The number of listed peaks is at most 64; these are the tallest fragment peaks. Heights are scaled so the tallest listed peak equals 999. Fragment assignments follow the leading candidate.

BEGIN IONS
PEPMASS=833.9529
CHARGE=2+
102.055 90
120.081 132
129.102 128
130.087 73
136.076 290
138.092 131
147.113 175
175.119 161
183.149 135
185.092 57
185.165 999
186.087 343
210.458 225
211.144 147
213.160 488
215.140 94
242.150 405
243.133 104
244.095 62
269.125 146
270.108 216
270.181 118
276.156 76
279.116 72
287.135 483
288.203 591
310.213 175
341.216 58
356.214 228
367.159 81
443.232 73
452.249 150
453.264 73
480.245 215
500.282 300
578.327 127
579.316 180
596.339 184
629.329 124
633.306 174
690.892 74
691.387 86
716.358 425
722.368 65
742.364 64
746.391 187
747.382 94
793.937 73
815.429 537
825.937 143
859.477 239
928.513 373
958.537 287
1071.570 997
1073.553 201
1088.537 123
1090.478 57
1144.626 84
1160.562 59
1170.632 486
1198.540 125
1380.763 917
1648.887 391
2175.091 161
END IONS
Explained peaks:
175.12: y1 +R
288.20: y2 +I
500.28: y4 +PD
629.33: y5 +E
716.36: y6 +S
815.43: y7 +V
928.51: y8 +I
1071.57: y9 +E[+14.0157]
1170.63: y10 +V
1380.76: y12 +PL
690.89: y12^2
186.09: b2 +QG
287.14: b3 +T
596.34: b6 +PLV
269.13: b3-18
270.11: b3-17
367.16: b4-17
480.25: b5-17
578.33: b6-18
579.32: b6-17
722.37: b7-17
183.15: int(PL-28)
185.17: int(LV-28)
211.14: int(PL)
213.16: int(LV)
215.14: int(VE[+14.0157]-28)
243.13: int(VE[+14.0157])
310.21: int(PLV)
102.06: E immonium
Best hit: QGTPLVE[+14.0157]IVSEPDIR
Confidence: 0.90
Other possibilities: none
Matched intensity: 65% | Cleavages seen: 11 of 14 | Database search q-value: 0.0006 | Protein: Aspartyl/glutamyl-tRNA(Asn/Gln) amidotransferase subunit B (gatB, O30509) | Stretches of unproven order: Q1-G2, P4-L5, P12-D13

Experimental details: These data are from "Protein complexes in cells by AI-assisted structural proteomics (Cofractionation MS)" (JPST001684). This one is from Bacillus subtilis subsp. subtilis str. 168. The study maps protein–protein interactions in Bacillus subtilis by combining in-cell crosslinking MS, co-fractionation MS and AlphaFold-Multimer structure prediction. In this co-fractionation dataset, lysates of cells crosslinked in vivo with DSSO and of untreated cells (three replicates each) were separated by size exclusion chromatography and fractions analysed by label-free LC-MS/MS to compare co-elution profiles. Experimental condition: strain: 168. Enzymatic digestion was performed using trypsin. The instrument in this experiment was Q Exactive.